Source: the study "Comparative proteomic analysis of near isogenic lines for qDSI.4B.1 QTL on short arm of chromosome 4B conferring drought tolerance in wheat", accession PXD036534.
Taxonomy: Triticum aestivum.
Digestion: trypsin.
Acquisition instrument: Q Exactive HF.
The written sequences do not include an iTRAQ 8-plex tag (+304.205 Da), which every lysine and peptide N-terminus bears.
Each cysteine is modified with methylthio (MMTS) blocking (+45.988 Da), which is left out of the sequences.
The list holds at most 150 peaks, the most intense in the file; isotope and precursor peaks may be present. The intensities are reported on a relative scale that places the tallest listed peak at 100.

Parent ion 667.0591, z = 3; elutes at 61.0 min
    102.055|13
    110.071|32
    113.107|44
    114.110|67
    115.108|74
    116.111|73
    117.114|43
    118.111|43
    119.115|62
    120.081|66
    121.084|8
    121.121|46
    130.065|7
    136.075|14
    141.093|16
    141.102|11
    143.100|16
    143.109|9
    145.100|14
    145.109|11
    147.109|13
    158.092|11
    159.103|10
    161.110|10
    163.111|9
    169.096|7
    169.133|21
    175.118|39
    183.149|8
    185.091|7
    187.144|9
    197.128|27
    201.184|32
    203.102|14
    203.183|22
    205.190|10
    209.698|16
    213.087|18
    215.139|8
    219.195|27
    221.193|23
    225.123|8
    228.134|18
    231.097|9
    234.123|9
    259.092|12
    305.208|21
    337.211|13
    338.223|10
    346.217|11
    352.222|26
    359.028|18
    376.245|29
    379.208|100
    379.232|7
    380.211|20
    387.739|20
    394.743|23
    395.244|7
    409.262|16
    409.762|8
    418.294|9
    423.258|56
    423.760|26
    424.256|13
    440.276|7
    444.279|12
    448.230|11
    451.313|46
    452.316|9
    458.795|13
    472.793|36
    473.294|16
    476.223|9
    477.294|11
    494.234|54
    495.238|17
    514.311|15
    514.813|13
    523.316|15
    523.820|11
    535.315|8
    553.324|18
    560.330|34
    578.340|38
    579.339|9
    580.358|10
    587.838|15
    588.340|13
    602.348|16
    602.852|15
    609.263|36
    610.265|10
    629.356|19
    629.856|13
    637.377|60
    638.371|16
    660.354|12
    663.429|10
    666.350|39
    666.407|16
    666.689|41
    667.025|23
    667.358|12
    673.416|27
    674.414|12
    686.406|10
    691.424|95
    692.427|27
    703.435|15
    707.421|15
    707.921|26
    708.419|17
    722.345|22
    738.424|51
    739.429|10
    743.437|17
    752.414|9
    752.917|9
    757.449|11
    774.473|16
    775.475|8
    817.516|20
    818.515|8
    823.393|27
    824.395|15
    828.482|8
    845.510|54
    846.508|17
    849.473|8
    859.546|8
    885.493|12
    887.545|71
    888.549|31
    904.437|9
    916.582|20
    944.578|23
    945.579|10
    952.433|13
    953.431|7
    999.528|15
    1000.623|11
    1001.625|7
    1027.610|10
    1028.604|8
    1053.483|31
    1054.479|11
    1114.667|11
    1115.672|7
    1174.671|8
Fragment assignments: 451.313 [y1 +K], 580.358 [y2 +E], 637.377 [y3 +G], 738.424 [y4 +T], 885.493 [y5 +F], 999.528 [y6 +N], 376.245 [b1 +A], 477.294 [b2 +T], 578.340 [b3 +T], 691.424 [b4 +L], 887.545 [b6 +PV], 1000.623 [b7 +I], 1114.667 [b8 +N], 560.330 [b3-18], 673.416 [b4-18], 663.429 [a4], 859.546 [a6], 102.055 [immonium E], 305.208 [whole tag], 113.107 [reporter], 114.110 [reporter], 115.108 [reporter], 116.111 [reporter], 117.114 [reporter], 118.111 [reporter], 119.115 [reporter], 121.121 [reporter], 452.316 [y1 M+1], 579.339 [b3 M+1], 674.414 [b4-18 M+1], 692.427 [b4 M+1], 739.429 [y4 M+1], 888.549 [b6 M+1], 1001.625 [b7 M+1], 1115.672 [b8 M+1]
Interpretation: ATTLPVINFTGEK
Match confidence: 0.99
Modified residues: only the fixed ones
Error: -2.8 ppm
Explained intensity: 36%
Backbone bonds with an ion: 11 of 12
Order not shown by the fragments: P5-V6